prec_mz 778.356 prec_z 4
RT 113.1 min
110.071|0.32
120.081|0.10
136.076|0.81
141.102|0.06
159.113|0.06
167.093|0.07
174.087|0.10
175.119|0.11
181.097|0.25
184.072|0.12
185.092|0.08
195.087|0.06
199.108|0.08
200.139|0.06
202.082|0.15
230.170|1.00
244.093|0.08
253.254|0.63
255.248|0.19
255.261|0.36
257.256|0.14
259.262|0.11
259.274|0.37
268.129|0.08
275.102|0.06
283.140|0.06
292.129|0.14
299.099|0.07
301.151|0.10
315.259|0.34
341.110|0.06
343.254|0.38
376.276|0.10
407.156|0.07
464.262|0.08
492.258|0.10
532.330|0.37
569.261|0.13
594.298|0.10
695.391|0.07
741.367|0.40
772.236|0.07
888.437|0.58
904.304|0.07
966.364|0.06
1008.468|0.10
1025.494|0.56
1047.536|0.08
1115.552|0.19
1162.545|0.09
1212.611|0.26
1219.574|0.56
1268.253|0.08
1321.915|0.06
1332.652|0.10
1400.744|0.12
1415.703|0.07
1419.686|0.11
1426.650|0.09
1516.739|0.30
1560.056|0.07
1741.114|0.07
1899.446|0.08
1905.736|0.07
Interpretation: YQDNEDSNNINSVTPSIGHHFFGTFNR
Confidence: 90%
Modified residues: none
Elemental formula: C135H192N40O46
Fragment annotation:
110.071|0.32 = H immonium
120.081|0.10 = F immonium
136.076|0.81 = Y immonium
141.102|0.06 = unknown
159.113|0.06 = unknown
167.093|0.07 = unknown
174.087|0.10 = unknown
175.119|0.11 = y1
181.097|0.25 = unknown
184.072|0.12 = unknown
185.092|0.08 = unknown
195.087|0.06 = unknown
199.108|0.08 = unknown
200.139|0.06 = unknown
202.082|0.15 = unknown
230.170|1.00 = unknown
244.093|0.08 = unknown
253.254|0.63 = unknown
255.248|0.19 = unknown
255.261|0.36 = unknown
257.256|0.14 = unknown
259.262|0.11 = unknown
259.274|0.37 = unknown
268.129|0.08 = unknown
275.102|0.06 = b2-NH3
283.140|0.06 = NSV-H2O internal
292.129|0.14 = b2
299.099|0.07 = unknown
301.151|0.10 = NSV internal
315.259|0.34 = unknown
341.110|0.06 = unknown
343.254|0.38 = unknown
376.276|0.10 = unknown
407.156|0.07 = b3
464.262|0.08 = unknown
492.258|0.10 = PSIGH internal
532.330|0.37 = unknown
569.261|0.13 = HHFF internal
594.298|0.10 = y5
695.391|0.07 = unknown
741.367|0.40 = y6
772.236|0.07 = unknown
888.437|0.58 = y7
904.304|0.07 = unknown
966.364|0.06 = unknown
1008.468|0.10 = y8-NH3
1025.494|0.56 = y8
1047.536|0.08 = unknown
1115.552|0.19 = unknown
1162.545|0.09 = y9
1212.611|0.26 = unknown
1219.574|0.56 = y10
1268.253|0.08 = unknown
1321.915|0.06 = unknown
1332.652|0.10 = y11
1400.744|0.12 = unknown
1415.703|0.07 = unknown
1419.686|0.11 = y12
1426.650|0.09 = unknown
1516.739|0.30 = y13
1560.056|0.07 = unknown
1741.114|0.07 = unknown
1899.446|0.08 = unknown
1905.736|0.07 = unknown

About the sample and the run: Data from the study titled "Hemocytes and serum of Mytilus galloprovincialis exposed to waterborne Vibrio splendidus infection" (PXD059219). organism=Mytilus galloprovincialis. The sample: run type: fraction series; material: hemocytes; tmt mix: 5 control and 5 Vibrio splendidus infected pools; fraction: high pH fraction 6. Proteins were subjected to digestion with trypsin. Data were collected on LTQ Orbitrap Elite.